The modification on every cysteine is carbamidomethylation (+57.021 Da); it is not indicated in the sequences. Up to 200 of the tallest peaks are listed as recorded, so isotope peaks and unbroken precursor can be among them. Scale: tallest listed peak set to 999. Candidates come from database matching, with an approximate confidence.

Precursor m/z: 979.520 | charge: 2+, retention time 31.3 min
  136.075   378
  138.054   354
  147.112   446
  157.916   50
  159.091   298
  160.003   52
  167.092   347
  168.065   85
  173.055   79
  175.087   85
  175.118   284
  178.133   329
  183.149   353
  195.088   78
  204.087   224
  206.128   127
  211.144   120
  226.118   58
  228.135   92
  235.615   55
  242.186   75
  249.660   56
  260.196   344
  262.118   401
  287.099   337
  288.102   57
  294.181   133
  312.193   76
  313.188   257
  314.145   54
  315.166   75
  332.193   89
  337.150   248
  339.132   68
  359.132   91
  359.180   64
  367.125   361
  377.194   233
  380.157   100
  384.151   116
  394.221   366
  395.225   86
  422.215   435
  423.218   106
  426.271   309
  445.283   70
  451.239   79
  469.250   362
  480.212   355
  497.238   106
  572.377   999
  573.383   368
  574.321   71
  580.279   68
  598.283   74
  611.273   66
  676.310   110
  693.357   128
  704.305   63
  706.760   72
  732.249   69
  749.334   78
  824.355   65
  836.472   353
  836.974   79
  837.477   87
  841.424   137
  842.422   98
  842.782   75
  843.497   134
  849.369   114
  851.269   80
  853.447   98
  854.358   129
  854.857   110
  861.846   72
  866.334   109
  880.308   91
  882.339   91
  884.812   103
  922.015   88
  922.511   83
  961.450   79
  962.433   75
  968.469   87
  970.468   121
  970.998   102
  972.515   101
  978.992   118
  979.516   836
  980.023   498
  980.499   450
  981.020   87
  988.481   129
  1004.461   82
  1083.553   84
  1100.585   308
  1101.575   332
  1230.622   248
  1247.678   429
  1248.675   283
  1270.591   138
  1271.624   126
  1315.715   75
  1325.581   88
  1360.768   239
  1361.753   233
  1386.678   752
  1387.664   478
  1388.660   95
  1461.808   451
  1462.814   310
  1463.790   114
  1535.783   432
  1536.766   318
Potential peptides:
1. N(deam)GNPITIFQERDPSKIK (prob. 0.99)
Mods: deamidation on N1
Chemical formula: C86H140N24O28
Intensity explained: 46%
Cleavages seen: 13 of 16
From protein: Glyceraldehyde-3-phosphate dehydrogenase (GAPDH, P04406)
Neutral mass: 1957.025 Da
Residues the ladder does not order: Q9-E10, P13-K15
Interpreted peaks:
  147.112 y1
  173.055 b2
  242.186 y2-H2O
  260.196 y2
  287.099 b3
  288.102 b3 isotope
  294.181 int PIT-H2O
  312.193 int PIT
  313.188 int PSK
  367.125 b4-NH3
  384.151 b4
  426.271 int PSKI
  480.212 b5-NH3
  497.238 b5
  572.377 y5
  573.383 y5 isotope
  580.279 b6-H2O
  598.283 b6
  693.357 b7-H2O
  836.472 y14²⁺
  836.974 y14²⁺ isotope
  837.477 y14²⁺ 2nd isotope
  841.424 b8-NH3
  842.422 b8-NH3 isotope
  843.497 y7
  922.015 y16²⁺
  922.511 y16²⁺ isotope
  968.469 b9-H2O
  970.998 prec-NH3²⁺
  979.516 prec²⁺
  980.023 prec²⁺ isotope
  1100.585 y9
  1247.678 y10
  1248.675 y10 isotope
  1271.624 b11
  1360.768 y11
  1386.678 b12
  1461.808 y12
  1462.814 y12 isotope

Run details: The sample analysed here came from Homo sapiens. Conditions of this sample: material: lung tissue; clinical group: lung squamous cell carcinoma tumor; method: label-free LC-MS/MS, Q Exactive, basic reversed-phase fractionation; fraction: bRPLC fraction 10. Precursors were fragmented using HCD.